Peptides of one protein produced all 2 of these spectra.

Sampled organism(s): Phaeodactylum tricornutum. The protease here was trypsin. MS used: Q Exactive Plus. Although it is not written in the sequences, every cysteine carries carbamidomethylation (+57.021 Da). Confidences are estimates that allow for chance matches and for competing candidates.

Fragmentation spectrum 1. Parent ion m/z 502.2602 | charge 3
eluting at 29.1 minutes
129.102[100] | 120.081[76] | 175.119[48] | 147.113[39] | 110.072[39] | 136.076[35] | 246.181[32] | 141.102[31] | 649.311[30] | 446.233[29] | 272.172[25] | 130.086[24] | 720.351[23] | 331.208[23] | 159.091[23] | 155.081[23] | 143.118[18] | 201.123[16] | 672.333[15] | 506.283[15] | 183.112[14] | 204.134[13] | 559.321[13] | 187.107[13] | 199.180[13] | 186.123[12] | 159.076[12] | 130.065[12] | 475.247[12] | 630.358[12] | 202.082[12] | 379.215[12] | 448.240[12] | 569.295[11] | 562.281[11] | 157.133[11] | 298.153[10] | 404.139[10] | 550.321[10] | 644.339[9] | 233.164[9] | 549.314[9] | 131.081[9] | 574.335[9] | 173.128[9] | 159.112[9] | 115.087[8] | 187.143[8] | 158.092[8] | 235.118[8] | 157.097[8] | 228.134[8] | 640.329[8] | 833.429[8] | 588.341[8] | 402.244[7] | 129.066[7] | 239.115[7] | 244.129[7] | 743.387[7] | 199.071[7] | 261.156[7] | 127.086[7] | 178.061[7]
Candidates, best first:
- LWKDEIASNSDVK - near certain, 99%
Fragment assignments: y1-H2O 129.10 | y1 147.11 | y2 246.18 | y6 649.31 | a2 272.17 | y1-NH3 130.09 | y7 720.35 | imm W 159.09 | b5 672.33 | y4 448.24 | y5 562.28 | int. SNSD 404.14 | a5 644.34 | y8 833.43

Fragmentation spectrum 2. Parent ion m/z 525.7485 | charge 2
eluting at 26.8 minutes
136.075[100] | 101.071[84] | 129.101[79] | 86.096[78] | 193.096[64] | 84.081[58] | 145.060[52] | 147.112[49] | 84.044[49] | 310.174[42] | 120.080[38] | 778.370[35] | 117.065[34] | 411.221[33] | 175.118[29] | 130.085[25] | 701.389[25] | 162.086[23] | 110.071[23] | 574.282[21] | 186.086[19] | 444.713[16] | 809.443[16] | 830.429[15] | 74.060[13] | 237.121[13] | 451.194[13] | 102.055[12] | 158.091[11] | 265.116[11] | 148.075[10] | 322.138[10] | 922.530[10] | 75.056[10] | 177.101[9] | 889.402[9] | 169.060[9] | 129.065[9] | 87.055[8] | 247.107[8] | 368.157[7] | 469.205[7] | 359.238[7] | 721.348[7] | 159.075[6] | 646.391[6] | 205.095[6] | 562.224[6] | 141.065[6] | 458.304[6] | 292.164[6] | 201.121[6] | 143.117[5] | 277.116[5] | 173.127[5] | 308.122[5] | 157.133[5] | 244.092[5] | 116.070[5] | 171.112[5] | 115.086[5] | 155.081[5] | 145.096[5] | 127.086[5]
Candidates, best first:
- SGQGFYTYK - near certain, 99%
Fragment assignments: imm Y 136.08 | imm Q 101.07 | y1-H2O 129.10 | imm K-NH3 84.08 | b2 145.06 | y1 147.11 | imm Q-NH3 84.04 | y2 310.17 | imm F 120.08 | y6 778.37 | a2 117.07 | y3 411.22 | y1-NH3 130.09 | y4 574.28 | y7-H2O++ 444.71 | imm T 74.06 | y7-NH3 889.40 | int. GFY 368.16 | int. GFYT 469.21 | y5 721.35 | y2-H2O 292.16

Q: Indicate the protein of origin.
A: enoyl-CoA hydratase (PTTT1_LOCUS37933, A0A8J9SSE8).

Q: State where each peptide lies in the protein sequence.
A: LWKDEIASNSDVK (8-20), SGQGFYTYK (557-565).

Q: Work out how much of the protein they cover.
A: The sequence coverage is 22 of 684 residues, equal to 3%.